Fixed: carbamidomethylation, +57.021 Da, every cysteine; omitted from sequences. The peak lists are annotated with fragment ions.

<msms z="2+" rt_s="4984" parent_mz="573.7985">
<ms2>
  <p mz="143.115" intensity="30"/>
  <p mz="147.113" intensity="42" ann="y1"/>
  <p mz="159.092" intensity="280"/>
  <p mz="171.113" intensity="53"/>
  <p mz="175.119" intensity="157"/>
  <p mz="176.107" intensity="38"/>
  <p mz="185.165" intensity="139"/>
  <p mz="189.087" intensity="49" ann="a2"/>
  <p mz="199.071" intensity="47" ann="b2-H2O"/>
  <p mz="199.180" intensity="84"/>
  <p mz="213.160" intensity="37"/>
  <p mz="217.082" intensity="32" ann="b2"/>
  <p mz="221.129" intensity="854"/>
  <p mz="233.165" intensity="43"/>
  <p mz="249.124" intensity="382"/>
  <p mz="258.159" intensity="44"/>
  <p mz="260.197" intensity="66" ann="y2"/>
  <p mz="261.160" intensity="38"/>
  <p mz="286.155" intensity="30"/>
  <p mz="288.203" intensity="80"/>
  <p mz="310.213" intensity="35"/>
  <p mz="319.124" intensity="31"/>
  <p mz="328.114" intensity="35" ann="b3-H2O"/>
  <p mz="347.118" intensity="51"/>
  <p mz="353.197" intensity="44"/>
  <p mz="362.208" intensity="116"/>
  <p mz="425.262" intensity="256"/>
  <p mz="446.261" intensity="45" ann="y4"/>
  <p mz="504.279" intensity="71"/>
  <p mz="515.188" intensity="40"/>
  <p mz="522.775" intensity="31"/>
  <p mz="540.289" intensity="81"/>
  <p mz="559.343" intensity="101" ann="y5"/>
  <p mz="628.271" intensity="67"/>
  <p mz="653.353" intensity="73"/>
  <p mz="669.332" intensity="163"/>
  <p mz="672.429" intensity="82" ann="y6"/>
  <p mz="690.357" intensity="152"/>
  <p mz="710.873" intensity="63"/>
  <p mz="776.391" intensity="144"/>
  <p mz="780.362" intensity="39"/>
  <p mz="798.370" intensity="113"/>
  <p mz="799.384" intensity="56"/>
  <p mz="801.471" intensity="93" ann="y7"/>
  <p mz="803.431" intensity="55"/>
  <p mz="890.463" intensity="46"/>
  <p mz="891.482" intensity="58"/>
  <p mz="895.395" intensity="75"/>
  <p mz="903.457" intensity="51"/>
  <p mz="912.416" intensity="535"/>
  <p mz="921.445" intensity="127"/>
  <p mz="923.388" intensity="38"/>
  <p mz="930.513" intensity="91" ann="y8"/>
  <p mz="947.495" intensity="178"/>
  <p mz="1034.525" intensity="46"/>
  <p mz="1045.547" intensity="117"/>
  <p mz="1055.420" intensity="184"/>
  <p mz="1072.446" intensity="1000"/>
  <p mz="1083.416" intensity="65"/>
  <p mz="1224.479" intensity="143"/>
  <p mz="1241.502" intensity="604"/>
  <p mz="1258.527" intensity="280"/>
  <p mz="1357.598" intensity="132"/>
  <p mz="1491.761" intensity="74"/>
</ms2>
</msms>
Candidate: DTEEILADLK (0.90)
Modifications: none | Calculated monoisotopic mass: 1145.5816 Da | Error: +0.8 ppm | Explained intensity: 8% | Cleavages seen: 7 of 9 | Precursor neutral mass: 1145.582 Da | Order taken from the database: D1-T2, A7-D8

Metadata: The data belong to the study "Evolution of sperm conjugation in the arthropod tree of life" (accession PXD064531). Conditions of this sample: organism: Cuerna striata; material: spermatostyles (pooled from several males); extract: SDS-PAGE gel slice, in-gel tryptic digest; fraction: gel slice 3. Proteins were digested with trypsin. Run on Orbitrap Fusion Lumos.